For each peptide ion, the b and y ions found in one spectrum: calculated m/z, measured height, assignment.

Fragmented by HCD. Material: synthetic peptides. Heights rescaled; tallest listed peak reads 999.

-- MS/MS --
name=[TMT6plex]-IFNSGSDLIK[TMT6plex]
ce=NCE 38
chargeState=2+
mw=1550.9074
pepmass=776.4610
343.25, 909 b1
376.28, 999 y1
489.36, 310 y2
490.32, 310 b2
602.44, 619 y3
604.37, 280 b3
691.40, 140 b4
717.47, 90 y4
748.42, 70 b5
804.50, 70 y5
835.45, 50 b6
861.52, 150 y6
948.56, 160 y7
950.48, 539 b7
1062.60, 130 y8
1063.56, 240 b8
1176.65, 130 b9
1209.67, 230 y9

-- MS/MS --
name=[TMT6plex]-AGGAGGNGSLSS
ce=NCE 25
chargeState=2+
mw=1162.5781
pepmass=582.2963
193.08, 600 y2
600.33, 418 b6
771.39, 454 b8
858.43, 999 b9
971.51, 745 b10

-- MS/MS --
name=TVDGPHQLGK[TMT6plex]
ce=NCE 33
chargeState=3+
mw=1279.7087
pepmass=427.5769
201.12, 280 b2
316.15, 20 b3
376.28, 220 y1
406.25, 360 y5^2
433.30, 879 y2
454.78, 150 y6^2
483.29, 519 y7^2
540.80, 999 y8^2
546.38, 819 y3
590.34, 150 y9^2
607.28, 10 b6
674.44, 470 y4
811.50, 130 y5
905.45, 10 b9

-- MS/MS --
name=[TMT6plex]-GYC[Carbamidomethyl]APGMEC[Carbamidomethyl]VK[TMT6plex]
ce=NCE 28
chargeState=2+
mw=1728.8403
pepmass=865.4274
287.19, 150 b1
376.28, 579 y1
450.26, 260 b2
475.34, 130 y2
525.27, 90 y7^2
560.79, 20 y8^2
610.29, 460 b3
635.37, 280 y3
681.32, 909 b4
764.42, 140 y4
778.38, 40 b5
835.40, 70 b6
895.46, 70 y5
952.48, 100 y6
966.44, 130 b7
1049.53, 999 y7
1095.48, 150 b8
1120.57, 210 y8
1255.51, 120 b9
1280.60, 170 y9
1354.58, 150 b10
1443.66, 60 y10

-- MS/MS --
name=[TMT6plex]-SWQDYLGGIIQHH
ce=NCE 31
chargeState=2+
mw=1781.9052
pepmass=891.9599
156.08, 999 y1
293.14, 480 y2
317.20, 140 b1
421.19, 150 y3
503.28, 110 b2
534.28, 120 y4
631.34, 90 b3
746.37, 549 b4
761.41, 110 y7
814.43, 290 b12^2
874.49, 60 y8
909.43, 370 b5
1022.51, 400 b6
1037.55, 100 y9
1079.54, 150 b7
1136.56, 639 b8
1249.64, 659 b9
1362.73, 450 b10
1490.78, 480 b11
1627.84, 80 b12

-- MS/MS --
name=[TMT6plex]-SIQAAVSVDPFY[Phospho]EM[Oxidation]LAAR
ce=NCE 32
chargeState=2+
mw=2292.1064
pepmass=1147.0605
175.12, 160 y1
246.16, 70 y2
317.20, 260 b1
430.29, 320 b2
558.34, 360 b3
577.31, 60 y5
629.38, 350 b4
700.42, 480 b5
706.36, 30 y6
799.49, 519 b6
886.52, 150 b7
985.59, 110 b8
1100.61, 999 b9
1193.51, 500 y9
1308.53, 70 y10
1407.60, 30 y11
1494.63, 90 y12
1587.77, 20 b12
1593.70, 30 y13
1664.74, 30 y14
1716.81, 20 b13

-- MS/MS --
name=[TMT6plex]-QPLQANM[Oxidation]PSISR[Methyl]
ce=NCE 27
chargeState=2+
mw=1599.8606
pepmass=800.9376
189.13, 80 y1
276.17, 20 y2
358.23, 999 b1
455.28, 20 b2
568.37, 60 b3
573.34, 70 y5
622.33, 80 y11^2
696.42, 80 b4
767.46, 40 b5
834.41, 20 y7
905.45, 50 y8
1028.54, 60 b7
1033.51, 30 y9
1243.65, 270 y11

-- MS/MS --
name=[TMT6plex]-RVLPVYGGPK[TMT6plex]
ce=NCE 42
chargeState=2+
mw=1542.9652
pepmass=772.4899
376.28, 280 y1
386.27, 999 b1
397.78, 30 b5^2
473.33, 679 y2
473.78, 20 y7^2
485.34, 240 b2
507.82, 40 b7^2
530.35, 430 y3
536.33, 30 b8^2
587.37, 659 y4
598.42, 200 b3
750.43, 480 y5
794.54, 80 b5
849.50, 110 y6
946.56, 609 y7
957.61, 50 b6
1014.63, 80 b7
1059.64, 120 y8
1071.65, 100 b8
1158.71, 90 y9
1168.70, 60 b9

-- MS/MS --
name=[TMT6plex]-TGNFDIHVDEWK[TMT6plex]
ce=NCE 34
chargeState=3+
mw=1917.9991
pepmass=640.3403
331.22, 20 b1
376.28, 240 y1
388.24, 10 b2
502.28, 70 b3
507.76, 559 b7^2
521.78, 290 y6^2
557.30, 100 b8^2
562.36, 280 y2
578.32, 170 y7^2
614.81, 190 b9^2
649.35, 40 b4
679.33, 100 b10^2
691.40, 240 y3
764.38, 999 b5
766.39, 40 y10^2
806.42, 649 y4
877.46, 569 b6
905.49, 380 y5
1014.52, 20 b7
1042.55, 40 y6

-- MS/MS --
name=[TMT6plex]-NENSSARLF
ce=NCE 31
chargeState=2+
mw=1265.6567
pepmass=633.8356
166.09, 80 y1
279.17, 120 y2
344.21, 120 b1
435.27, 30 y3
473.26, 220 b2
494.75, 999 b7^2
506.31, 40 y4
551.30, 340 b8^2
587.30, 130 b3
593.34, 40 y5
674.33, 160 b4
680.37, 100 y6
761.36, 250 b5
794.42, 260 y7
832.40, 220 b6
923.46, 170 y8

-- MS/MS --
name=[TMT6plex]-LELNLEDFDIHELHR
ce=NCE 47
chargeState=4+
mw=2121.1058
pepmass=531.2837
175.12, 330 y1
312.18, 110 y2
343.25, 370 b1
346.19, 230 y5^2
402.73, 50 y6^2
425.26, 200 y3
460.24, 30 y7^2
472.30, 999 b2
513.25, 10 y12^3
533.78, 20 y8^2
554.30, 280 y4
585.38, 280 b3
591.29, 10 y9^2
691.36, 280 y5
699.42, 280 b4
804.45, 70 y6
919.47, 60 y7
1066.54, 10 y8